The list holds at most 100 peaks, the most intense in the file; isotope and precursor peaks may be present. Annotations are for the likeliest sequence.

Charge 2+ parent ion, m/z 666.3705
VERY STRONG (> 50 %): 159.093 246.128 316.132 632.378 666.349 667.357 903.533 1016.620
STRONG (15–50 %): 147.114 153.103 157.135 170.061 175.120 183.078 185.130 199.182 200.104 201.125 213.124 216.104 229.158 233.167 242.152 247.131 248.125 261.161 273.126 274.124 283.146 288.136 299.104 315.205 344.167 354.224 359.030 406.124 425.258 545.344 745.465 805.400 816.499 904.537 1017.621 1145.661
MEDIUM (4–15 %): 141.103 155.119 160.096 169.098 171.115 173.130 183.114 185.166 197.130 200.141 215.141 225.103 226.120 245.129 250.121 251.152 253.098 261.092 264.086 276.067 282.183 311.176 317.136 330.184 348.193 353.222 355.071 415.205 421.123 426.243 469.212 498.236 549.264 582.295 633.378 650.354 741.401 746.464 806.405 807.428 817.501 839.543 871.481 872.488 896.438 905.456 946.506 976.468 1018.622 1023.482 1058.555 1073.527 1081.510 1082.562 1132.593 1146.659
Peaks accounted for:
175.120: y1 +R
545.344: y5
632.378: y6 +S
745.465: y7 +I
816.499: y8 +A
903.533: y9 +S
1016.620: y10 +I
1145.661: y11 +E
316.132: b2 +WE
245.129: y2-NH3
498.236: b4-H2O
288.136: a2
159.093: imm. W
160.096: imm. W 13C
317.136: b2 13C
633.378: y6 13C
746.464: y7 13C
817.501: y8 13C
904.537: y9 13C
1017.621: y10 13C
1018.622: y10 13C2
1146.659: y11 13C
ID: WEISAISGLLSR [very strong]
Error: +1.5 ppm | Source protein: Apolipoprotein of lipid transfer particle-III (101743813, S0BC33) | Location: 312-323 | Protein's organism: Bombyx mori | Neutral mass: 1330.726 Da | Order not shown by the fragments: G8-S11

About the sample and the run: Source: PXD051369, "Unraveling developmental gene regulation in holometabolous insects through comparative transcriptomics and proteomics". The origin of the sample is Bombyx mori. Conditions of this sample: material: whole animal; time: egg, freshly laid (white); stage: egg. The enzyme used for digestion was trypsin. MS/MS on Orbitrap Exploris 480, fragmentation by HCD.